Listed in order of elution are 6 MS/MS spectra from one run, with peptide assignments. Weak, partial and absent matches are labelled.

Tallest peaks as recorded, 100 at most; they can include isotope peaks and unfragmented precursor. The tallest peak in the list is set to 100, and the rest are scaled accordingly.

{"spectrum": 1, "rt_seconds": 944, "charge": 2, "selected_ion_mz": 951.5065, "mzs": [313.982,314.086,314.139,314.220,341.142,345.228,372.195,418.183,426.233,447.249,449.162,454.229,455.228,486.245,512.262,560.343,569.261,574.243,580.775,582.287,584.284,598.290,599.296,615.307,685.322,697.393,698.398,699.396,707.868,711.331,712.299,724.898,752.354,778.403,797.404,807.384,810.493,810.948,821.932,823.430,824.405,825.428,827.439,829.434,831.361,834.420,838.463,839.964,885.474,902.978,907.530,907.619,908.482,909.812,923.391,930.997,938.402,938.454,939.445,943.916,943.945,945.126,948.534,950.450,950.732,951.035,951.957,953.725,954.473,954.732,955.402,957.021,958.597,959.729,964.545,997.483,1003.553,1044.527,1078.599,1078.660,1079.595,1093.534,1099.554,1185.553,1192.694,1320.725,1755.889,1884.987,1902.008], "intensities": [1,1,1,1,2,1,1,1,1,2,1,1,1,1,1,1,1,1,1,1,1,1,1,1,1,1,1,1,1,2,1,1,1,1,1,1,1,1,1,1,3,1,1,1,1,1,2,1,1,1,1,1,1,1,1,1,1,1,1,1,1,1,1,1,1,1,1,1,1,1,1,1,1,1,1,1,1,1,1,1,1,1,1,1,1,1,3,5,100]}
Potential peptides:
  PEGGIQEINGPIHISNVK (90%)
Calculated monoisotopic mass: 1901.0007 Da
Cleavages seen: 13 of 17
Stretches of unproven order: P11-I12, S15-V17
Ions assigned:
447.249,y4
560.343,y5 +I
697.393,y6 +H
907.530,y8 +PI
964.545,y9 +G
1078.599,y10 +N
1320.725,y12 +EI
724.898,y13^2 +Q
838.463,y16^2 +GGI
902.978,y17^2 +E
341.142,b4
454.229,b5 +I
582.287,b6 +Q
711.331,b7 +E
824.405,b8 +I
938.454,b9 +N
1755.889,b17
829.434,y16-18^2
807.384,b8-17
426.233,a5
1079.595,y10 iso1

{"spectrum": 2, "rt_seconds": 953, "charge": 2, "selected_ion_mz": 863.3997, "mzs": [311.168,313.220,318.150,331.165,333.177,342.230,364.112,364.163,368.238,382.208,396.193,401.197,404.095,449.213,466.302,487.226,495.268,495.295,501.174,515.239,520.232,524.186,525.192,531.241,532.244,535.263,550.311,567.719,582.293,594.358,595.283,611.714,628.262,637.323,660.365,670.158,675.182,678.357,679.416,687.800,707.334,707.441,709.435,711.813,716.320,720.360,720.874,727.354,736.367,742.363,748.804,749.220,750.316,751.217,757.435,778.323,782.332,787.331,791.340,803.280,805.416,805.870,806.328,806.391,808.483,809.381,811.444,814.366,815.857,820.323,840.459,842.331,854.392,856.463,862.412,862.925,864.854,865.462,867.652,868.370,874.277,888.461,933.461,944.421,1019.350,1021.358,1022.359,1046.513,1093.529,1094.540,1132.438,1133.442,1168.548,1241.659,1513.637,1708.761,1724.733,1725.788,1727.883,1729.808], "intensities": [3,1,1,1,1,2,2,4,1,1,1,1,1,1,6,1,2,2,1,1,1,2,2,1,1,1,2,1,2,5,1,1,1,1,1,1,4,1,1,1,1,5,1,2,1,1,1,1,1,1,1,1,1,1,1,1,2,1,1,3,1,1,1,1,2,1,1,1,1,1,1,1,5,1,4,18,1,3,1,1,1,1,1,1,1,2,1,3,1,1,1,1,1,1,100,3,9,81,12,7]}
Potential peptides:
  VLPGVGALTDKC(triox)C(cam)C(cam)GK (90%)
Calculated monoisotopic mass: 1724.7896 Da
Cleavages seen: 8 of 15
Stretches of unproven order: V1-L2, P3-V5, G6-A7, C12-C13, C14-K16
Ions assigned:
364.163,y3 +C(cam)GK
675.182,y5 +C(triox)C(cam)
803.280,y6 +K
1019.350,y8 +TD
1132.438,y9 +L
1513.637,y14
466.302,b5
594.358,b7 +GA
707.441,b8 +L
808.483,b9 +T
501.174,y8-18^2
748.804,y14-17^2
854.392,precursor-18^2
1725.788,precursor
311.168,internal-PGVG
382.208,internal-PGVGA
1133.442,y9 iso1

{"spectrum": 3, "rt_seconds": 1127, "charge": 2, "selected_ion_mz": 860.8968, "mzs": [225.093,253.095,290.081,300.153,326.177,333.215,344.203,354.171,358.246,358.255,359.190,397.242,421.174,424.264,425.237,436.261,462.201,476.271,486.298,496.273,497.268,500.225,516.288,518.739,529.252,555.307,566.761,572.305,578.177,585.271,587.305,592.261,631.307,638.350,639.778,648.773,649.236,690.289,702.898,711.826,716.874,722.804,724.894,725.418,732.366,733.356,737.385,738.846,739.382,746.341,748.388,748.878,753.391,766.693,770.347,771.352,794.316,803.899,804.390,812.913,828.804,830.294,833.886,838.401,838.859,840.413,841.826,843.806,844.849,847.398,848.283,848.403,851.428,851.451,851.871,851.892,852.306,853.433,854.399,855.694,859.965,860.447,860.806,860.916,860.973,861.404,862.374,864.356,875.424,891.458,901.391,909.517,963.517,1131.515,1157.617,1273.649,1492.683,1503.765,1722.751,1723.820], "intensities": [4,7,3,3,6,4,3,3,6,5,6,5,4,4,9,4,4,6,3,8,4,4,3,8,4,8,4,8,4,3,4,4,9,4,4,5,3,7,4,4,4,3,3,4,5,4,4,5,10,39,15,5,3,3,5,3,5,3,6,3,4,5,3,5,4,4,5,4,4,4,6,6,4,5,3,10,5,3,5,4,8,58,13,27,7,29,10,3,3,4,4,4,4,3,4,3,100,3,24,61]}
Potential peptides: unassigned

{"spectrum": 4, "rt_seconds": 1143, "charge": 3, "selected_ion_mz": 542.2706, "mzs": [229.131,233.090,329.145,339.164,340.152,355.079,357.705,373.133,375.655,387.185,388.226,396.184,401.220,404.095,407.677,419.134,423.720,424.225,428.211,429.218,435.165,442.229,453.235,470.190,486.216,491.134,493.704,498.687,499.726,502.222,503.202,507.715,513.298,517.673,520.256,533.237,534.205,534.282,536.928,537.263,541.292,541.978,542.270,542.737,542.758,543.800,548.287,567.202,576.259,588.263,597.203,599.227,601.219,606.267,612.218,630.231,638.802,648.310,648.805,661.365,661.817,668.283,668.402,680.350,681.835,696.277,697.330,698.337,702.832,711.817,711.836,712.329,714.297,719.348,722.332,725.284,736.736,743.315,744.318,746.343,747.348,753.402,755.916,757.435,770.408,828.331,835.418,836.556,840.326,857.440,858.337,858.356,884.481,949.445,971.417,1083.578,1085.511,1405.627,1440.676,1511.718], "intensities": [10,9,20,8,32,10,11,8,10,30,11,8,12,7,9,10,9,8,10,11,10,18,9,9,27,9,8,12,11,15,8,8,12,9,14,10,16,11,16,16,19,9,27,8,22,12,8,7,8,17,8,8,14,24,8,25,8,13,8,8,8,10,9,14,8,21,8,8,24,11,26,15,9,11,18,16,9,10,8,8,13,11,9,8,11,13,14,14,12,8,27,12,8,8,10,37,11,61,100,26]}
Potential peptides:
  LAQEVLLDISNEEK plus an aluminium ion in place of three protons (+23.958 Da), site not determined (90%)
Ions assigned:
630.231,y5
743.315,y6 +I
858.337,y7 +D
971.417,y8 +L
486.216,y8^2
1440.676,y12
1511.718,y13 +A
442.229,b4
612.218,y5-18
840.326,y7-18
711.836,y12-18^2
542.270,precursor^3
329.145,internal-AQE
355.079,internal-SNE(al)
428.211,internal-AQEV
744.318,y6 iso1

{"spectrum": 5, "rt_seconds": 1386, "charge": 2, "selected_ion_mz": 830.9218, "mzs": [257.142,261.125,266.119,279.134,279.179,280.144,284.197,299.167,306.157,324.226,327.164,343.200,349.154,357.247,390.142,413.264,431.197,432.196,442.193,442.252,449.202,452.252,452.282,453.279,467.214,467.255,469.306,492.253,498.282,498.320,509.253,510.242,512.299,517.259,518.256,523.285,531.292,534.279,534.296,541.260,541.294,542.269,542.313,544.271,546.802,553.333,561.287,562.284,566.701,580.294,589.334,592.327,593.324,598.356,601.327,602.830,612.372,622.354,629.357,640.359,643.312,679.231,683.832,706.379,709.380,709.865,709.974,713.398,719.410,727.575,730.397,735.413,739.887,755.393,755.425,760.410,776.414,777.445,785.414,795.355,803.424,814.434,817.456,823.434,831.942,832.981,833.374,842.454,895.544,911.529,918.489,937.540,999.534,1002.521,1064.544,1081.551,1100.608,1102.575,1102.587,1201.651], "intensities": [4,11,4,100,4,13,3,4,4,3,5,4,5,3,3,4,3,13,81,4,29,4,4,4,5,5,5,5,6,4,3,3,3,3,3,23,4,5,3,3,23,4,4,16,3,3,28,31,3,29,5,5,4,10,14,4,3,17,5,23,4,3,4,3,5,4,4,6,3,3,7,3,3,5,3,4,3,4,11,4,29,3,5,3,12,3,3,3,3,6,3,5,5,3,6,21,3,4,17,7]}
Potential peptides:
  TYTTLPQTLTVYPY (85%)
Calculated monoisotopic mass: 1659.8396 Da
Cleavages seen: 6 of 13
Stretches of unproven order: T1-T4, P6-T8, L9-T10, P13-Y14
Ions assigned:
279.134,y2 +PY
442.193,y3 +Y
541.260,y4 +V
755.393,y6 +LT
1081.551,y9 +PQT
467.214,b4
580.294,b5 +L
1064.544,y9-17
449.202,b4-18
562.284,b5-18
1002.521,b9-17
1102.575,b10-18
1201.651,b11-18
327.164,internal-PQT
541.294,internal-PQTLT
640.359,internal-PQTLTV

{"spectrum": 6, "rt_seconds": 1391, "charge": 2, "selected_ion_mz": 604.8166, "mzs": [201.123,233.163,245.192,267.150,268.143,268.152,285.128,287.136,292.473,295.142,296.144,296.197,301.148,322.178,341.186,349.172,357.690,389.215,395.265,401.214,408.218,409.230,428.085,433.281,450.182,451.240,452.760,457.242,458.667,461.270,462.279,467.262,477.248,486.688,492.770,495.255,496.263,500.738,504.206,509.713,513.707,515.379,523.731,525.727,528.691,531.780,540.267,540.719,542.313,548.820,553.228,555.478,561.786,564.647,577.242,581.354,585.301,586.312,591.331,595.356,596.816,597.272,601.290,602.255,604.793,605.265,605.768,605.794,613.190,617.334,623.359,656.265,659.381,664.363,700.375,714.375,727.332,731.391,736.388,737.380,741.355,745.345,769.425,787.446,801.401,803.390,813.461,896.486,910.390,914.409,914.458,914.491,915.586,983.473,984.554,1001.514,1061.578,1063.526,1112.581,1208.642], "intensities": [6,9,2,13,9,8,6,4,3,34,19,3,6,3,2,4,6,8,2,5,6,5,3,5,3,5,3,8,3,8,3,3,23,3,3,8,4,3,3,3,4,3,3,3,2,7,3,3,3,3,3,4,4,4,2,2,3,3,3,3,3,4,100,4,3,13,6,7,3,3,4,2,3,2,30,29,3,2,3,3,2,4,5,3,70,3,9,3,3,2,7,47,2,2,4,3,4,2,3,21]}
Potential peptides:
  FFLSLPDVDR (99%)
Calculated monoisotopic mass: 1207.6237 Da
Cleavages seen: 5 of 9
Stretches of unproven order: P6-D7, V8-R10
Ions assigned:
389.215,y3 +VDR
601.290,y5 +PD
301.148,y5^2
714.375,y6 +L
357.690,y6^2
801.401,y7 +S
401.214,y7^2
914.491,y8 +L
295.142,b2 +FF
408.218,b3 +L
495.255,b4 +S
349.172,y6-17^2
896.486,y8-18
477.248,b4-18
267.150,a2
467.262,a4
201.123,internal-LS
461.270,internal-FLSL
496.263,b4 iso1

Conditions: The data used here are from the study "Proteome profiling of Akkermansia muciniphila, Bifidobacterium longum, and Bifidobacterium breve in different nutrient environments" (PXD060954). Species of origin: Akkermansia muciniphila ATCC BAA-835. Experimental condition: strain: ATCC BAA-835; treatment: monoculture; medium: BHI base medium; material: cell pellet; time: 24 h. Proteins were subjected to digestion with trypsin. MS instrument: timsTOF Pro.